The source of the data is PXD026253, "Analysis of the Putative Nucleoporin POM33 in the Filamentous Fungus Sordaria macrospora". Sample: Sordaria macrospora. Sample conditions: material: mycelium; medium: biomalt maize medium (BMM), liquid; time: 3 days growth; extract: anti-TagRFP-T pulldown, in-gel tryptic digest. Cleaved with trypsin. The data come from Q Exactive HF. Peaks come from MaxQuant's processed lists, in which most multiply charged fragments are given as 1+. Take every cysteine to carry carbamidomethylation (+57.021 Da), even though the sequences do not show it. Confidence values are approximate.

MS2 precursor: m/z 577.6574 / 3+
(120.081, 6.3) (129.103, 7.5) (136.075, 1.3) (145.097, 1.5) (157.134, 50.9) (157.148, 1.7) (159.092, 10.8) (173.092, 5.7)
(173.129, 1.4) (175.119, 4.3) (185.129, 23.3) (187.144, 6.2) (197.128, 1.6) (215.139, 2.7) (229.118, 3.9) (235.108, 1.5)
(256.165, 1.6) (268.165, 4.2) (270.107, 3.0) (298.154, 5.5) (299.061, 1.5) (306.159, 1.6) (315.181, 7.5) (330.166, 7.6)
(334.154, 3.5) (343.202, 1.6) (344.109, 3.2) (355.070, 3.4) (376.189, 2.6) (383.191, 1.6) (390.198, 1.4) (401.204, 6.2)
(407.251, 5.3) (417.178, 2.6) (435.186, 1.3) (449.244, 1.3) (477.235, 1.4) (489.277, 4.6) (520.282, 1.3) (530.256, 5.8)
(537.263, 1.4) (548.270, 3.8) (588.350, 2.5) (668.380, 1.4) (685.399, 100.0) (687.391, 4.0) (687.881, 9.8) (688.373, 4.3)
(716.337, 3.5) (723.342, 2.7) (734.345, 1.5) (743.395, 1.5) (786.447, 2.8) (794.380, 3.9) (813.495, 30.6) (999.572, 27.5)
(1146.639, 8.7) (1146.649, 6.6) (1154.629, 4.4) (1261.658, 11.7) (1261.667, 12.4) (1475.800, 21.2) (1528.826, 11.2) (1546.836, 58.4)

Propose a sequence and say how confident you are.
- ALATIDFWKPVSNIR | high, 99%

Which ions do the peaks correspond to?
{"imm(F)": 120.081, "internal AT-28": 145.097, "a2": 157.134, "imm(W)": 159.092, "internal AT": 173.092, "y1": 175.119, "b2": 185.129, "internal TI-28": 187.144, "internal PV": 197.128, "internal TI": 215.139, "internal ID": 229.118, "b3": 256.165, "internal FW-28": 306.159, "internal WK": 315.181, "internal TID": 330.166, "internal FW": 334.154, "y6^2": 343.202, "internal IDF": 376.189, "internal ATID": 401.204, "y7^2": 407.251, "internal TIDF": 477.235, "y4": 489.277, "y5": 588.350, "y6": 685.399, "y11^2": 687.881, "y7": 813.495, "y8": 999.572, "y9": 1146.639, "y10": 1261.667, "y12": 1475.800, "y13-18": 1528.826, "y13": 1546.836}

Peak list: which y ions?
y1, y4, y5, y6, y7, y8, y9, y10, y11, y12 and y13.

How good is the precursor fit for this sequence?
Taking 577.6578 as the calculated m/z, the error equals -0.7 ppm.

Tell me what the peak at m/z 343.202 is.
What appears at m/z 343.202 is y6^2, namely the last 6 residues (PVSNIR), charge 2+.

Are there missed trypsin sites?
None were missed.